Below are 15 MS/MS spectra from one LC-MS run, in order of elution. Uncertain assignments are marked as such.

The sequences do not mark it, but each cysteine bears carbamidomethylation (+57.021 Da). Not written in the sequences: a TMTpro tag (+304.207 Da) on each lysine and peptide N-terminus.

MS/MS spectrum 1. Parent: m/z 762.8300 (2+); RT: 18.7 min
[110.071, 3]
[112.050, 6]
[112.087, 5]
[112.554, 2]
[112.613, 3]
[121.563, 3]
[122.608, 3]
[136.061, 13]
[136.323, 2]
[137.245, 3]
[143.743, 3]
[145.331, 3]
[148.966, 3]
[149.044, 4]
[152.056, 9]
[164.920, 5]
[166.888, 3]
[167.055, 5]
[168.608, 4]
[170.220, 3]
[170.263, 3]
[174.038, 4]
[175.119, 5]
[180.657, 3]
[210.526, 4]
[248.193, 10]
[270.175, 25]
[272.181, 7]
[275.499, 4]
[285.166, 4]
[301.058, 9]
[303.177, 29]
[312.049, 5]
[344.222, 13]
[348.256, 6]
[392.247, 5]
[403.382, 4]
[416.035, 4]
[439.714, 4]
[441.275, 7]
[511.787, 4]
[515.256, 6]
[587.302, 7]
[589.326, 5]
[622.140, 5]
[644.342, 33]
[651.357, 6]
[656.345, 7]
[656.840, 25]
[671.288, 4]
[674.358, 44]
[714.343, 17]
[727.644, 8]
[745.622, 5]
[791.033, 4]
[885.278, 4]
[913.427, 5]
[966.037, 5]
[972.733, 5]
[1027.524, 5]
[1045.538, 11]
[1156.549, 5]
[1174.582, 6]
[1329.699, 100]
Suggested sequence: SQS[+79.9663]RS[+79.9663]PDQR
Est. probability: 0.85
Alternative assignments: S[+79.9663]QSRS[+79.9663]PDQR, 0.05
Same sequence; the site is what is uncertain.
Annotated peaks for the leading candidate:
- 303.177: y2
- 515.256: y4
- 589.326: b3-H3PO4
- 392.247: b1
- 175.119: y1
- 112.087: imm. R-NH3
- 285.166: y2-H2O

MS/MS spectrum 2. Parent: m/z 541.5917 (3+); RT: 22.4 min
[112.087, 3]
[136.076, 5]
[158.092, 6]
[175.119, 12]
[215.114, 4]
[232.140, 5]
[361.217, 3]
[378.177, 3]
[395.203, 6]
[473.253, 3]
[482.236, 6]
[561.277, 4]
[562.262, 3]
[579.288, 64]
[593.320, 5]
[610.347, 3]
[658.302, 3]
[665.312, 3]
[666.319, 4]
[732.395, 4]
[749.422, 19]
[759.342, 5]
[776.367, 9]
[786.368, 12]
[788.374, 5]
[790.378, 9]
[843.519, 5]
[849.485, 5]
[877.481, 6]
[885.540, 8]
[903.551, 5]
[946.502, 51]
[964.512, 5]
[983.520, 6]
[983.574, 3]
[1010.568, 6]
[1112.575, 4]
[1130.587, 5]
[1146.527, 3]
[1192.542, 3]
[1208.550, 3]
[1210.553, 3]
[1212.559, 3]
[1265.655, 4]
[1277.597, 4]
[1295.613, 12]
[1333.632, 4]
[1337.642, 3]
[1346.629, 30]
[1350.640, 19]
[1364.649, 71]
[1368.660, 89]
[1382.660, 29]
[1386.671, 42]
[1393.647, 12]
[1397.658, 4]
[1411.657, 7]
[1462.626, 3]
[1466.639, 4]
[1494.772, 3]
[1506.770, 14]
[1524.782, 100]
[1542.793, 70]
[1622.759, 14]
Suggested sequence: GSGSRQS[+79.9663]PSYGR
Est. probability: 0.99
Annotated peaks:
- 579.288: y5
- 946.502: b7-H3PO4
- 749.422: b5
- 1622.759: prec
- 175.119: y1
- 776.367: y7-H3PO4
- 482.236: y4
- 395.203: y3
- 158.092: y1-NH3
- 877.481: b6
- 136.076: imm. Y
- 1130.587: b9-H3PO4
- 849.485: a6
- 232.140: y2
- 593.320: b4
- 561.277: y5-H2O
- 215.114: y2-NH3
- 732.395: b5-NH3
- 378.177: y3-NH3
- 562.262: y5-NH3
- 1210.553: b9-H2O
- 112.087: imm. R-NH3

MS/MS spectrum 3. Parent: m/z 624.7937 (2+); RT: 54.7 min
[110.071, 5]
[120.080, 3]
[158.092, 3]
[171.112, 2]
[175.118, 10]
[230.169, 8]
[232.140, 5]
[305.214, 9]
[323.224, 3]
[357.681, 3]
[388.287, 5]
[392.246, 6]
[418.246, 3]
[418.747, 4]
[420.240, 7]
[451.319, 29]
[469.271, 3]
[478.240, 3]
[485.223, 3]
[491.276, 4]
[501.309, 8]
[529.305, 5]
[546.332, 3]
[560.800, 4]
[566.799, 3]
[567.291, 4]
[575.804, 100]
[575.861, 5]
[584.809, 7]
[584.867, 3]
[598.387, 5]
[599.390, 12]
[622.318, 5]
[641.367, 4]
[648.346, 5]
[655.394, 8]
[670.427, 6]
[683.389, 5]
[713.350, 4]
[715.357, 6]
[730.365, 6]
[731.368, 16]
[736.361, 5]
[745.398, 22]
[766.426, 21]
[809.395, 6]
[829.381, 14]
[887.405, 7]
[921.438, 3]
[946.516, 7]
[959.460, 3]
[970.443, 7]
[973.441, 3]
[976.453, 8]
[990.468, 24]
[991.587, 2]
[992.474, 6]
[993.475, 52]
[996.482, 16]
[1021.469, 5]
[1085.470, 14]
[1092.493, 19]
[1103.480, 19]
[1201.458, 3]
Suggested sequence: unknown

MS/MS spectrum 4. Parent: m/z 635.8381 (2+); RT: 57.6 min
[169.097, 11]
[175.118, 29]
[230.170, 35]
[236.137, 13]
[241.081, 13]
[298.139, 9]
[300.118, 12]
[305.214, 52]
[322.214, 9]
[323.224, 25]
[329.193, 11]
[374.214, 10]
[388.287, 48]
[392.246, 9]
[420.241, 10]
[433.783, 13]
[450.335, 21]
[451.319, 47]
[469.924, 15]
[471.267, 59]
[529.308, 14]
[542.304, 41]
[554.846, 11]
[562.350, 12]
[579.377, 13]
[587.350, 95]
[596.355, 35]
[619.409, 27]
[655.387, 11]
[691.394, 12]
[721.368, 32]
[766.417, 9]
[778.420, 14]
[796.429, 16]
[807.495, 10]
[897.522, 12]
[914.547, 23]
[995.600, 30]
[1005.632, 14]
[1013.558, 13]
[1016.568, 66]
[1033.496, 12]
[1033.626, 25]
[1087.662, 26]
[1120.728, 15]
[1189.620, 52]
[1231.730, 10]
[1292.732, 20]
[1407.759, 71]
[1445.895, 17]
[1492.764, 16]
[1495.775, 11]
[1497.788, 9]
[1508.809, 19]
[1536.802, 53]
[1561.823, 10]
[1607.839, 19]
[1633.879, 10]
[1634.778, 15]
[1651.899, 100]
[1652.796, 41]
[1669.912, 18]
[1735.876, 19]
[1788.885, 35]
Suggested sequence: unidentified

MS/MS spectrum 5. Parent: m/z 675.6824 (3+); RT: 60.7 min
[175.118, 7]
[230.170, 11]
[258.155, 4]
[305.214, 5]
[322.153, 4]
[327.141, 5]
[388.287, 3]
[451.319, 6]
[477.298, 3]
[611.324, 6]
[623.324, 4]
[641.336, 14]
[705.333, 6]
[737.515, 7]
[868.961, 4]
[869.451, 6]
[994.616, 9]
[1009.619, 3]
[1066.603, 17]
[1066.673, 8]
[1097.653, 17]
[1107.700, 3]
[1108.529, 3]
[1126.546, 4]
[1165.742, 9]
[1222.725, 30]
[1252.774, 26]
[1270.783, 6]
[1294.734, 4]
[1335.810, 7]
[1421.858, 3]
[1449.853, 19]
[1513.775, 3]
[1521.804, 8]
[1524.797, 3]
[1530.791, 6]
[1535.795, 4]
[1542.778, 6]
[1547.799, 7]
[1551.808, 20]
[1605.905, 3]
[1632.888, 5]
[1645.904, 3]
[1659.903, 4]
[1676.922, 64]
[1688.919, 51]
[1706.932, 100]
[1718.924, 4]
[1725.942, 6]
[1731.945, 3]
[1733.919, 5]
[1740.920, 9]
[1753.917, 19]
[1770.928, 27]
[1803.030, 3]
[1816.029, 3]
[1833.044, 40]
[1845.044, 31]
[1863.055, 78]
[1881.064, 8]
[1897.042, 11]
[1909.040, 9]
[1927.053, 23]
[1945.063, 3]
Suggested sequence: KQELDLNSS[+79.9663]M[+15.9949]R
Est. probability: 0.50
Alternative assignments: KQELDLNS[+79.9663]SM[+15.9949]R, 0.40
Same sequence; the site is what is uncertain.
Annotated peaks for the leading candidate:
- 1222.725: b5
- 1449.853: b7
- 994.616: b3
- 175.118: y1
- 737.515: b1
- 1335.810: b6
- 705.333: y6-H3PO4
- 305.214: cleaved tag
- 258.155: y2-CH4SO
- 322.153: y2
- 1107.700: b4
- 1605.905: b9-H3PO4
- 1421.858: a7

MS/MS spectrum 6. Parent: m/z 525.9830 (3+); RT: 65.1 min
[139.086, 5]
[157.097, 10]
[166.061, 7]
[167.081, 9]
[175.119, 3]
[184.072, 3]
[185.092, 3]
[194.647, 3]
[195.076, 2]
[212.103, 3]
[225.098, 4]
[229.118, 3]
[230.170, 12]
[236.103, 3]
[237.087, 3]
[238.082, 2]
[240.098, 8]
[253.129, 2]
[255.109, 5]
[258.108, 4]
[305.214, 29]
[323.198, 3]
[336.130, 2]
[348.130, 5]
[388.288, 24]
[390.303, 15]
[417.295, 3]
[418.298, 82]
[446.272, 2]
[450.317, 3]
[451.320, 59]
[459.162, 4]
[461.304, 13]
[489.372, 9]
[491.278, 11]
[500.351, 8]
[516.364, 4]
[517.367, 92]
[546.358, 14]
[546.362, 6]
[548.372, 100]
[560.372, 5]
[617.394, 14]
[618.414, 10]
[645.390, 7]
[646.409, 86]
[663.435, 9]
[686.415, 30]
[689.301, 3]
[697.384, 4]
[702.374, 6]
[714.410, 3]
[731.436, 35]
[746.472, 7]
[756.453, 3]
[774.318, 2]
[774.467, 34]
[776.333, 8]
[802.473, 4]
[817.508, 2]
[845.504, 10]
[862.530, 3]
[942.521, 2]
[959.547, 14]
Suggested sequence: LQAEAPGGPK
Est. probability: 0.40
Alternative assignments: anything else, 0.60
Annotated peaks:
- 548.372: y2
- 418.298: b1
- 451.320: y1
- 305.214: cleaved tag
- 390.303: a1
- 959.547: y7
- 546.358: b2
- 617.394: b3
- 645.390: y4-NH3
- 323.198: y4-NH3^2
- 212.103: int. PGG
- 942.521: y7-NH3

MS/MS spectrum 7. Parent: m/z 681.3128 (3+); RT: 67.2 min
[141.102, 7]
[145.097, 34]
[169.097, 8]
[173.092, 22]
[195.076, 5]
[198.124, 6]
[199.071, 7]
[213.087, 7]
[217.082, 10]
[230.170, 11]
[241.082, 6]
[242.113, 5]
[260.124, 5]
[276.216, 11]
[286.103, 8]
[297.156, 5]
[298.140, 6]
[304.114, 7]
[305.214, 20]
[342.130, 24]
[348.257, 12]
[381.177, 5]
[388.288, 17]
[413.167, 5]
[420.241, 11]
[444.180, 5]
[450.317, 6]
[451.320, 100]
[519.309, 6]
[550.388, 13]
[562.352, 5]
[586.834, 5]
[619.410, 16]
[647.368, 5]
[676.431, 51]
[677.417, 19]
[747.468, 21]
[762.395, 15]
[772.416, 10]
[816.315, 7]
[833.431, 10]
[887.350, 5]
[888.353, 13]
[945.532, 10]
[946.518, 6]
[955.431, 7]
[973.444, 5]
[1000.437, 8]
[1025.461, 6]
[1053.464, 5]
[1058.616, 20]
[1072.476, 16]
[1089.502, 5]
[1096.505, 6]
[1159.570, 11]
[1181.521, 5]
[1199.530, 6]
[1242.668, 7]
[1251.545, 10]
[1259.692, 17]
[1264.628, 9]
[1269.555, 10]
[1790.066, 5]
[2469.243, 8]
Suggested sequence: no confident match

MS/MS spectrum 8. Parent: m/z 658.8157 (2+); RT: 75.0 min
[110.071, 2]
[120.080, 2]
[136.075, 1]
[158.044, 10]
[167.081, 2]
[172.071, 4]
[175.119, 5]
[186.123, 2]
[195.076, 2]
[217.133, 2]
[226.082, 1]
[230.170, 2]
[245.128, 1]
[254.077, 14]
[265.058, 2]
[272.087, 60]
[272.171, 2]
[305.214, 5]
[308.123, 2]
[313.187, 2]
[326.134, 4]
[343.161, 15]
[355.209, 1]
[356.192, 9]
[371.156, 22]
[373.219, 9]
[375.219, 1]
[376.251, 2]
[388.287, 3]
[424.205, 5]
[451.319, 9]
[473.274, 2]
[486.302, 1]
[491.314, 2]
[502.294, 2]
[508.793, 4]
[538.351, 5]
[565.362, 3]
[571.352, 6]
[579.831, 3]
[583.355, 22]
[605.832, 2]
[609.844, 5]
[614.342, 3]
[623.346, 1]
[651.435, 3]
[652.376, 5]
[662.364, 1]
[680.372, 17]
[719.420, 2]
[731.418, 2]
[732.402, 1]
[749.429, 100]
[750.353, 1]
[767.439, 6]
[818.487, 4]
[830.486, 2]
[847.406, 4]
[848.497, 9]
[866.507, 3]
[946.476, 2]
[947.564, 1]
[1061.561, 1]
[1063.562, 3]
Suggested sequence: not identified

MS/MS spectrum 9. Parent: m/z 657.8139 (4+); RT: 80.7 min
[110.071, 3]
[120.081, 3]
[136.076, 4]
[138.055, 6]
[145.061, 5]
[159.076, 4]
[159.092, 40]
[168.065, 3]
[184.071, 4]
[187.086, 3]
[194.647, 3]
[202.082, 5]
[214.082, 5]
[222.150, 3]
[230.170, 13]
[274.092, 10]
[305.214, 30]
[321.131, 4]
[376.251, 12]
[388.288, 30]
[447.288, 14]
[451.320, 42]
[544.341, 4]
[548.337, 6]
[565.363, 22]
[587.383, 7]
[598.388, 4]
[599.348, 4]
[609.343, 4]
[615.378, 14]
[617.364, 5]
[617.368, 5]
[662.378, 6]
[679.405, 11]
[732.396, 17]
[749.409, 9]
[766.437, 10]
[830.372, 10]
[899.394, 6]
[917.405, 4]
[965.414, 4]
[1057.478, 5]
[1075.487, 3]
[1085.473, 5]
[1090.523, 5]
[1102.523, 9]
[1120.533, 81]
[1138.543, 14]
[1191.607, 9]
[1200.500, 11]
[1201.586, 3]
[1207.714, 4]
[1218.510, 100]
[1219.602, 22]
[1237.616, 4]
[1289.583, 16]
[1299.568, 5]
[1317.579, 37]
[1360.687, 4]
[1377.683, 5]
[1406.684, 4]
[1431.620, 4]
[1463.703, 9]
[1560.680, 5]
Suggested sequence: RS[+79.9663]SDSWDVWGSGSASNNK
Est. probability: 0.85
Alternative assignments: RSS[+79.9663]DSWDVWGSGSASNNK, 0.15
Same sequence; the site is what is uncertain.
Annotated peaks for the leading candidate:
- 1218.510: b7
- 1120.533: b7-H3PO4
- 451.320: y1
- 159.092: imm. W
- 1317.579: b8
- 305.214: cleaved tag
- 1219.602: b8-H3PO4
- 565.363: y2
- 732.396: b4-H3PO4
- 1289.583: a8
- 1200.500: b7-H2O
- 679.405: y3
- 830.372: b4
- 766.437: y4
- 749.409: y4-NH3
- 662.378: y3-NH3
- 899.394: b5-H2O
- 548.337: y2-NH3
- 617.368: b3-H3PO4
- 1299.568: b8-H2O
- 1560.680: b10
- 145.061: int. GS
- 1085.473: b6-H2O
- 202.082: int. SN
- 184.071: int. SN-H2O
- 159.076: int. SA
- 917.405: b5

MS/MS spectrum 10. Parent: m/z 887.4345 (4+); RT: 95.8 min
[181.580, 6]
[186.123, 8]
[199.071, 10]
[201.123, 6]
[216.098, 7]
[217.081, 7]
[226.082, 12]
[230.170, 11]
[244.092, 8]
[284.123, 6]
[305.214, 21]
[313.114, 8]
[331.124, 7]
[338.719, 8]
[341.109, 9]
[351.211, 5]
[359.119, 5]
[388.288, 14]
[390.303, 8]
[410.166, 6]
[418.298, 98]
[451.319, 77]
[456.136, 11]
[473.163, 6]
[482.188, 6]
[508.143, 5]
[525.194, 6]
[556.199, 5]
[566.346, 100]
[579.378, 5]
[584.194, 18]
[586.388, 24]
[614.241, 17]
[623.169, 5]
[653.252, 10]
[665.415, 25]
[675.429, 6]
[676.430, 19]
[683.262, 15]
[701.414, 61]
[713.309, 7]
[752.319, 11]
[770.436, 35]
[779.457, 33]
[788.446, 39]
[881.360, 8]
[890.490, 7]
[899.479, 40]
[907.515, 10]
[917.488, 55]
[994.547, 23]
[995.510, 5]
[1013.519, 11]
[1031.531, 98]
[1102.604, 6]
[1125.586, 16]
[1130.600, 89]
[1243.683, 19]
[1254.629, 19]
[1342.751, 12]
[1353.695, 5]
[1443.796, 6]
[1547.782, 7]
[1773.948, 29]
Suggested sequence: LPADSENVLVTPS[+79.9663]QDDQVEMSQNVDK
Est. probability: 0.80
Alternative assignments: LPADSENVLVT[+79.9663]PSQDDQVEMSQNVDK, 0.20
Same sequence; the site is what is uncertain.
Annotated peaks for the leading candidate:
- 566.346: y2
- 418.298: b1
- 1031.531: b7
- 1130.600: b8
- 451.319: y1
- 701.414: b4
- 917.488: b6
- 899.479: b6-H2O
- 788.446: b5
- 770.436: b5-H2O
- 779.457: y4
- 665.415: y3
- 586.388: b3
- 994.547: y6
- 305.214: cleaved tag
- 1254.629: y8
- 1243.683: b9
- 614.241: int. PADSEN
- 1125.586: y7
- 226.082: int. EN-H2O
- 1342.751: b10
- 1013.519: b7-H2O
- 199.071: int. SE-H2O
- 907.515: y5
- 390.303: a1
- 244.092: int. EN
- 313.114: int. SEN-H2O
- 890.490: y5-NH3
- 217.081: int. SE
- 331.124: int. SEN
- 216.098: int. SQ
- 1443.796: b11
- 201.123: int. VT
- 284.123: int. PAD
- 1102.604: a8
- 359.119: int. QDD
- 623.169: int. PS[+79.9663]QDD
- 1353.695: y9
- 508.143: int. PS[+79.9663]QD

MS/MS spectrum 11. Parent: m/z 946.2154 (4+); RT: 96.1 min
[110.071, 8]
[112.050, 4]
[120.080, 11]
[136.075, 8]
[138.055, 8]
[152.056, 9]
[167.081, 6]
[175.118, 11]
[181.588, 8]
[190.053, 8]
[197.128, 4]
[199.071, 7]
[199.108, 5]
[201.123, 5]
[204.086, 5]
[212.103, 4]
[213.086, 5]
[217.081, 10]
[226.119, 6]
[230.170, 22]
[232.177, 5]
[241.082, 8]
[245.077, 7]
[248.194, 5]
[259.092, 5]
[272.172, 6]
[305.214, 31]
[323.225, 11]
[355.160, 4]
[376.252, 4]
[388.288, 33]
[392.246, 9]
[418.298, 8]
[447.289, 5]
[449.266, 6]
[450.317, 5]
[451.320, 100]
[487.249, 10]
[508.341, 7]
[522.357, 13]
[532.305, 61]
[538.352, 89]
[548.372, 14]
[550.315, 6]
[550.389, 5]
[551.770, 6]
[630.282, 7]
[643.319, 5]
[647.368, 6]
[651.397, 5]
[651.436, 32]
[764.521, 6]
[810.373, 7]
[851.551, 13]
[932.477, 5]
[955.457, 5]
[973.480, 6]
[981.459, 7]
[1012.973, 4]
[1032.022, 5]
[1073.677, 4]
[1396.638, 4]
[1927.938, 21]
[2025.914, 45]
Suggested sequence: SGT[+79.9663]PTQDEM[+15.9949]MDKPTSSSVDTMSLLSK
Est. probability: 0.55
Alternative assignments: SGTPT[+79.9663]QDEM[+15.9949]MDKPTSSSVDTMSLLSK, 0.15; SGTPT[+79.9663]QDEMM[+15.9949]DKPTSSSVDTMSLLSK, 0.15
Same sequence; the site is what is uncertain.
Annotated peaks for the leading candidate:
- 451.320: y1
- 538.352: y2
- 532.305: b3-H3PO4
- 2025.914: b12
- 651.436: y3
- 305.214: cleaved tag
- 1927.938: b12-H3PO4
- 851.551: y5
- 217.081: int. DT
- 392.246: b1
- 630.282: b3
- 245.077: int. DE
- 199.071: int. DT-H2O
- 810.373: b5-H2O
- 449.266: b2
- 764.521: y4
- 201.123: int. SL
- 199.108: int. PT

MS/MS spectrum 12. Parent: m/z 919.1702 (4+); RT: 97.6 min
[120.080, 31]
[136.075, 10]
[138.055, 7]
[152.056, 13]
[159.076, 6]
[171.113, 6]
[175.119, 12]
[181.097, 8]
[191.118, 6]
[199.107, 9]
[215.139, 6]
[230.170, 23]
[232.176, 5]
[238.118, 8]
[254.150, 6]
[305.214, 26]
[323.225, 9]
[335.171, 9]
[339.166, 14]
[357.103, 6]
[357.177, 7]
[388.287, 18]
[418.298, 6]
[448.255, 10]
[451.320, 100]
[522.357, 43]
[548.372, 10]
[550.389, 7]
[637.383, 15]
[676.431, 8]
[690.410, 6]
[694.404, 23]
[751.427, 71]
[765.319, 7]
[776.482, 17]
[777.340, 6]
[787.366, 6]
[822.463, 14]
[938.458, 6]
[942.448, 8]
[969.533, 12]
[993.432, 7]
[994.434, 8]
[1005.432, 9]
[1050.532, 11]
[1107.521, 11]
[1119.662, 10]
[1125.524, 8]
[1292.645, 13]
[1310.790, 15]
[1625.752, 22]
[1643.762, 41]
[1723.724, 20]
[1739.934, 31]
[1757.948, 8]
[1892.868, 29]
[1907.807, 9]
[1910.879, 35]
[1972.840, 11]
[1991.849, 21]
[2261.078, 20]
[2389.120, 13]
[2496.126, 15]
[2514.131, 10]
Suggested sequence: SNSFSDEREFS[+79.9663]APS[+79.9663]TPTGTLEFAGGDAK
Est. probability: 0.25
Alternative assignments: SNSFSDEREFS[+79.9663]APST[+79.9663]PTGTLEFAGGDAK, 0.20; anything else, 0.55
Same sequence; the site is what is uncertain.
Annotated peaks for the leading candidate:
- 451.320: y1
- 751.427: y5
- 522.357: y2
- 1643.762: b12-H3PO4
- 120.080: imm. F
- 305.214: cleaved tag
- 694.404: y4
- 1723.724: b12-H2O
- 637.383: y3
- 822.463: y6
- 969.533: y7
- 1907.807: b14-H3PO4
- 942.448: b6
- 357.177: int. TPTG

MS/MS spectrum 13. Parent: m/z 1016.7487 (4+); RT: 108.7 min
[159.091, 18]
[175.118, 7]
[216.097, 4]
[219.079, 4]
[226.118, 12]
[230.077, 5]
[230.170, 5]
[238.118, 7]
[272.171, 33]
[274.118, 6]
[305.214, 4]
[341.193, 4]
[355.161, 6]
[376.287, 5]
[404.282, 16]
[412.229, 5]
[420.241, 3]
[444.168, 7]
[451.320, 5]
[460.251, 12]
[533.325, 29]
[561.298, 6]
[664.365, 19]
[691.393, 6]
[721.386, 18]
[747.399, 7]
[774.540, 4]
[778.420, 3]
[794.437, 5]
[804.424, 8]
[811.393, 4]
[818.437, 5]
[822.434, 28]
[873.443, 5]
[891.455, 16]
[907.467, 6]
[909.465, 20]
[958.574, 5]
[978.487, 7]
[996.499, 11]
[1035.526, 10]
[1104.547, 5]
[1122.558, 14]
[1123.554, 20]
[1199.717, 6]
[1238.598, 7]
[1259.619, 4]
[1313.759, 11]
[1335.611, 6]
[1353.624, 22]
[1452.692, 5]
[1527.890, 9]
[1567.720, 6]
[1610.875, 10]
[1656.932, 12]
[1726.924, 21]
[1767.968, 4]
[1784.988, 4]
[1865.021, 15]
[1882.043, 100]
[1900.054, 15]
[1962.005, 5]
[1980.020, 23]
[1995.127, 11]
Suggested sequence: VEMGTSSQNDVDMSWIPQETLNQINKAS[+79.9663]PR
Est. probability: 0.99
Annotated peaks:
- 1882.043: y14-H3PO4
- 272.171: y2
- 533.325: b2
- 822.434: b5
- 1980.020: y14
- 1353.624: b10
- 909.465: b6
- 664.365: b3
- 159.091: imm. W
- 721.386: b4
- 891.455: b6-H2O
- 404.282: b1
- 1656.932: y12-H3PO4
- 226.118: int. PQ
- 996.499: b7
- 1995.127: y15-H3PO4
- 1313.759: y9-H3PO4
- 1527.890: y11-H3PO4
- 804.424: b5-H2O
- 978.487: b7-H2O
- 444.168: int. NDVD
- 1238.598: b9
- 175.118: y1
- 355.161: int. PQE
- 1567.720: b12
- 1335.611: b10-H2O
- 1199.717: y8-H3PO4
- 274.118: int. SW
- 958.574: y6-H3PO4
- 1452.692: b11
- 1962.005: y14-H2O
- 412.229: y4-H3PO4
- 376.287: a1
- 794.437: a5
- 230.077: int. ND
- 305.214: cleaved tag
- 216.097: int. SQ
- 219.079: int. MS
- 1784.988: y13-H3PO4
- 341.193: y3-H3PO4

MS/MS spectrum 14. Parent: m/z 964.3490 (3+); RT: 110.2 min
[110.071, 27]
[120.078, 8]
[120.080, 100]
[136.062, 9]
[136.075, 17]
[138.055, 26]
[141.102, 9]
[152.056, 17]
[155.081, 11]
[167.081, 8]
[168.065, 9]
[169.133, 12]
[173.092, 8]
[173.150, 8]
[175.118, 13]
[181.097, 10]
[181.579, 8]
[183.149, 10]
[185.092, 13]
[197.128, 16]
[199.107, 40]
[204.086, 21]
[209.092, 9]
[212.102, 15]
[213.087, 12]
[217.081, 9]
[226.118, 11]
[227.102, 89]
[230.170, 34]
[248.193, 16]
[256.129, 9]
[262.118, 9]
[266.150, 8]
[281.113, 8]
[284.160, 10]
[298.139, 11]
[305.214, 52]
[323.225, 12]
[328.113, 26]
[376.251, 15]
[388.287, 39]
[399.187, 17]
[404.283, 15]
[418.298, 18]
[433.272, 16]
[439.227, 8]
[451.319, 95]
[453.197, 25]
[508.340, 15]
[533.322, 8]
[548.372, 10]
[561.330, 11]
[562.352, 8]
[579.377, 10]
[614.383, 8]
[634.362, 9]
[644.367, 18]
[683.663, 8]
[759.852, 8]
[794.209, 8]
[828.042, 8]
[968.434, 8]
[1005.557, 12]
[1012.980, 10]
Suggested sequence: unassigned

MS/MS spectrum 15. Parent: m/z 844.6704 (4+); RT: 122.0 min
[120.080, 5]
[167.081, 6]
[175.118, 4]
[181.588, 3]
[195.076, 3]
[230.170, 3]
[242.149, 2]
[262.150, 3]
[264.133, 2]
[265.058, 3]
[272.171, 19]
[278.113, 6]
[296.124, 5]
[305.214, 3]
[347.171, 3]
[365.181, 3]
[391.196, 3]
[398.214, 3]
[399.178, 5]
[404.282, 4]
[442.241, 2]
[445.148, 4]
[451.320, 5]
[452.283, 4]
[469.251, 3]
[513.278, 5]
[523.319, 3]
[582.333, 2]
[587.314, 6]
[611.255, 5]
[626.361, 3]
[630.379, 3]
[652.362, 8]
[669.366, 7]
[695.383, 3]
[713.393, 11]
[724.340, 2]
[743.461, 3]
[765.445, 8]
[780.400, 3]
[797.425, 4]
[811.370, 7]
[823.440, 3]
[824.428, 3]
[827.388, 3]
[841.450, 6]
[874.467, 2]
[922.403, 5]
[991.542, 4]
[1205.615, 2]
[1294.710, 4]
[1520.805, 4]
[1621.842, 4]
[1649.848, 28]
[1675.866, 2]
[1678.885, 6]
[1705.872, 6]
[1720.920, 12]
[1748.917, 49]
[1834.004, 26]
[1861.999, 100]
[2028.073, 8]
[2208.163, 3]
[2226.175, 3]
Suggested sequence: FAELPEFRPEEVLPS[+79.9663]PTLQSLATS[+79.9663]PR
Est. probability: 0.85
Alternative assignments: FAELPEFRPEEVLPSPT[+79.9663]LQSLATS[+79.9663]PR, 0.05; FAELPEFRPEEVLPS[+79.9663]PTLQSLAT[+79.9663]SPR, 0.05
Same sequence; the site is what is uncertain.
Annotated peaks for the leading candidate:
- 1861.999: b13
- 1748.917: b12
- 1649.848: b11
- 1834.004: a13
- 272.171: y2
- 1720.920: a12
- 713.393: y7-H3PO4
- 652.362: b3
- 765.445: b4
- 2028.073: b15-H3PO4
- 811.370: y7
- 841.450: y8-H3PO4
- 513.278: y5-H3PO4
- 922.403: y8-NH3
- 120.080: imm. F
- 611.255: y5
- 1621.842: a11
- 1520.805: b10
- 1294.710: b8
- 175.118: y1
- 452.283: b1
- 991.542: b6
- 523.319: b2
- 626.361: y6-H3PO4
- 2226.175: b17-H3PO4
- 305.214: cleaved tag
- 265.058: int. PS[+79.9663]
- 724.340: y6
- 442.241: y4-H3PO4
- 242.149: int. LQ

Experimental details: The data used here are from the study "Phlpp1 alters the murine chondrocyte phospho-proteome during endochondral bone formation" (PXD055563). Origin (species): Mus musculus. The sample: material: chondrocytes; extract: phosphopeptide enriched (Fe-NTA); fraction: 12. Proteins were digested with trypsin. Run on Orbitrap Fusion Lumos.